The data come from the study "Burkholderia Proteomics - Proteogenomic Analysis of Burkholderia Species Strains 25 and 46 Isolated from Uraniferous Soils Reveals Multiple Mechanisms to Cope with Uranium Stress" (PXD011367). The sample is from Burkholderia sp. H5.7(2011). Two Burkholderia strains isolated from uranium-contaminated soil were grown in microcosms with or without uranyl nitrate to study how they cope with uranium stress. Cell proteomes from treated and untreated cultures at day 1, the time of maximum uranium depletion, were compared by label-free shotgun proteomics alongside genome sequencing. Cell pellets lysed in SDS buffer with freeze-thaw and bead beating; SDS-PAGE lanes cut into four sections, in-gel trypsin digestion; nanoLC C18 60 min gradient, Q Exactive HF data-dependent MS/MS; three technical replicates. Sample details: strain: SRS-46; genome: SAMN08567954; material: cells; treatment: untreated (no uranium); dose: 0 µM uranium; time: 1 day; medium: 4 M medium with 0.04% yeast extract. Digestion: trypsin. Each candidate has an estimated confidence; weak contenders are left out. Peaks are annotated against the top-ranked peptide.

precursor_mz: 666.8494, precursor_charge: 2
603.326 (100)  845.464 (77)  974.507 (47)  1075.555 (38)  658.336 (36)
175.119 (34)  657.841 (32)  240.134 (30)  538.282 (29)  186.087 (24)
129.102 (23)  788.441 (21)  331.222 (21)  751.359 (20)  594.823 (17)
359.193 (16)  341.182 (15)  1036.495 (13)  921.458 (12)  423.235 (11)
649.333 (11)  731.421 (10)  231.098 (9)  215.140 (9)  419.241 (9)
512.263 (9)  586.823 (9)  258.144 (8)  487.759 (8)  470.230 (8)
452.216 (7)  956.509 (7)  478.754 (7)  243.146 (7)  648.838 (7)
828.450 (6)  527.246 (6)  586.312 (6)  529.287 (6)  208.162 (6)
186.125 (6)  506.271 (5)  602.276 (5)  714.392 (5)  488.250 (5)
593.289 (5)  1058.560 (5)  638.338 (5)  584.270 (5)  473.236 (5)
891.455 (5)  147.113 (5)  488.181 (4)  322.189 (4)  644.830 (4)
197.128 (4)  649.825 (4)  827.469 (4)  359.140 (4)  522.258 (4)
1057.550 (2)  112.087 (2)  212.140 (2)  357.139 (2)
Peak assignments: 175.119 (y1 +R) | 322.189 (y2 +F) | 419.241 (y3 +P) | 506.271 (y4 +S) | 603.326 (y5 +P) | 731.421 (y6 +K) | 788.441 (y7 +G) | 845.464 (y8 +G) | 423.235 (y8^2) | 974.507 (y9 +E) | 487.759 (y9^2) | 1075.555 (y10 +T) | 538.282 (y10^2) | 594.823 (y11^2 +L) | 638.338 (y12^2 +S) | 258.144 (b3 +GSL) | 359.193 (b4 +T) | 602.276 (b7 +EGG) | 714.392 (y6-17) | 478.754 (y9-18^2) | 1057.550 (y10-18) | 586.312 (y11-17^2) | 240.134 (b3-18) | 341.182 (b4-18) | 470.230 (b5-18) | 527.246 (b6-18) | 584.270 (b7-18) | 657.841 (p-18^2) | 658.336 (p-17^2) | 186.125 (internal GK) | 197.128 (internal LT-18) | 215.140 (internal LT) | 231.098 (internal TE) | 243.146 (internal GGK) | 112.087 (imm(R-17))
Proposed peptide: GSLTEGGKPSPFR 0.99
Mods: none | Molecular formula: C58H93N17O19 | Mass error: +0.7 ppm | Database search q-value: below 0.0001 | Precursor neutral mass: 1331.684 Da | Order not shown by the fragments: none